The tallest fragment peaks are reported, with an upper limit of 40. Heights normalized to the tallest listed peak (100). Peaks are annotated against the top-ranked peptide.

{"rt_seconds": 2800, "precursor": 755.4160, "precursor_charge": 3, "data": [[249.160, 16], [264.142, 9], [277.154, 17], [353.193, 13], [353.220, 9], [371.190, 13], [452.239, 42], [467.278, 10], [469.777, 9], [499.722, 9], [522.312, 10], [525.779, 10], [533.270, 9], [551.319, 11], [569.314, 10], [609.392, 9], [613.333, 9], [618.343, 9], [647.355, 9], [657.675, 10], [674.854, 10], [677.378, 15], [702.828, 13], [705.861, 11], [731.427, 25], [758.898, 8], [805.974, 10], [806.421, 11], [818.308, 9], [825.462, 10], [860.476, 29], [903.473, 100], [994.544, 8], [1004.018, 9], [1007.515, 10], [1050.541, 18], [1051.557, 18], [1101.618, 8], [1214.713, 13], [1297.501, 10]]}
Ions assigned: a2 249.160; b2 277.154; int(ELQ) 371.190; y9(2+) 452.239; y10(2+) 525.779; y7 677.378; b6 731.427; y14-NH3(2+) 758.898; y8 806.421; b7 860.476; y9 903.473; y18(2+) 994.544; y10 1050.541; b9 1101.618; b10 1214.713
Proposed sequence: IYLVLEELQLFPETVAATSK (confidence 90%)
Mods: none
Elemental formula: C106H170N22O32
Calculated mass: 2263.2352 Da
Precursor mass error: -4.0 ppm
Protein match: Histidine--tRNA ligase (hisS, A0AAC9D0Y0)
Stretches of unproven order: I1-Y2, L3-E6, L8-Q9, T14-K20

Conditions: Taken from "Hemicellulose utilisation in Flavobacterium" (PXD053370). Origin (species): Flavobacterium sp. F52. Experimental condition: strain: DSM2064 (UW101); material: whole cells; medium: minimal A medium with glucose. Cleavage enzyme: trypsin. The data come from Orbitrap Fusion.